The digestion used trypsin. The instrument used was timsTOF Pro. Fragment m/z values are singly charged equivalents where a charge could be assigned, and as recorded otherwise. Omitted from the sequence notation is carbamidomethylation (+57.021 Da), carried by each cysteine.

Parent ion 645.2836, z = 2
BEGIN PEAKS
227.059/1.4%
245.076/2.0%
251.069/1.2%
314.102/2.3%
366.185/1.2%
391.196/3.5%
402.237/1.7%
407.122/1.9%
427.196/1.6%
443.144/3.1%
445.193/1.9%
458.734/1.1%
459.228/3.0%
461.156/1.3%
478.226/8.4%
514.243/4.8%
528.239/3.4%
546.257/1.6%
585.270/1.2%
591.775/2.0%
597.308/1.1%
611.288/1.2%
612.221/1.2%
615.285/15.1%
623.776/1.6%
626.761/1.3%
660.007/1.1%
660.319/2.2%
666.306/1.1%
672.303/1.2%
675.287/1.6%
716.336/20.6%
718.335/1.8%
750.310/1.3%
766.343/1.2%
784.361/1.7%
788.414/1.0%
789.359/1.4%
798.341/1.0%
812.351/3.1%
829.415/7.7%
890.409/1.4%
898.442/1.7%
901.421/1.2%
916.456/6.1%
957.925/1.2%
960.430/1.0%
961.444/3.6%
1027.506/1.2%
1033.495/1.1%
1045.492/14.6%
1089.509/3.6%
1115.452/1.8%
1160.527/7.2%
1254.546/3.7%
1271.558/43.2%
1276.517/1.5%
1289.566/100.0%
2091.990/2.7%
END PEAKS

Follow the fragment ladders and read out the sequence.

The precursor, m/z 645.2836 with charge state 2+, has neutral mass 1288.553 Da.

y series, reading in from the C-terminus, initial value water plus a proton (19.018):
y(n) 391.196: +372.178 = perhaps W + W
y(n) 478.226: +87.030 = S
y(n) 615.285: +137.059 = H
y(n) 716.336: +101.051 = T
y(n) 829.415: +113.079 = L/I
y(n) 916.456: +87.041 = S
y(n) 1045.492: +129.036 = E
y(n) 1160.527: +115.035 = perhaps D
Last y ion to whole peptide (MH+): 129.03 = E

For the b series, read from the N-terminus and start from a proton (1.007):
b2 245.076: +244.069 = possibly D + E, or M(+15.99) + P
b4 461.156: +216.080 = possibly D + T, or E + S
b6 675.287: +214.131 = possibly L/I + T
b7 812.351: +137.064 = H
b(n) 1115.452: +303.101 = a gap that this step does not resolve
Step from the final b ion to the whole peptide (MH+ - H2O): 156.10 = R

b 1115.452 plus y 391.196 differs from the neutral mass plus two protons by 216.08 = possibly D + T, or E + S

Reading, N- to C-terminus: E(115.035 Da)ESLTHS(216.08 Da)R (unresolved stretches are given as masses). L stands for leucine or isoleucine, which have the same mass.

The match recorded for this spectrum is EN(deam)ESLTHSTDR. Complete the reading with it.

N(deam) weighs 115.027, for the gap of 115.035.
TD weighs 216.075, for the gap of 216.08.
Its calculated mass is 1288.553 Da, and the precursor gives 1288.553.

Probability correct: 0.99
Identified fragments: 245.08 (b2) | 391.20 (y3) | 427.20 (internal-THST) | 443.14 (b4-H2O) | 445.19 (internal-N(deam)ESL) | 458.73 (y8++) | 461.16 (b4) | 478.23 (y4) | 514.24 (y9-H2O++) | 615.29 (y5) | 675.29 (b6) | 716.34 (y6) | 812.35 (b7) | 829.42 (y7) | 898.44 (y8-H2O) | 916.46 (y8) | 1027.51 (y9-H2O) | 1045.49 (y9) | 1115.45 (b10) | 1160.53 (y10) | 1289.57 (parent)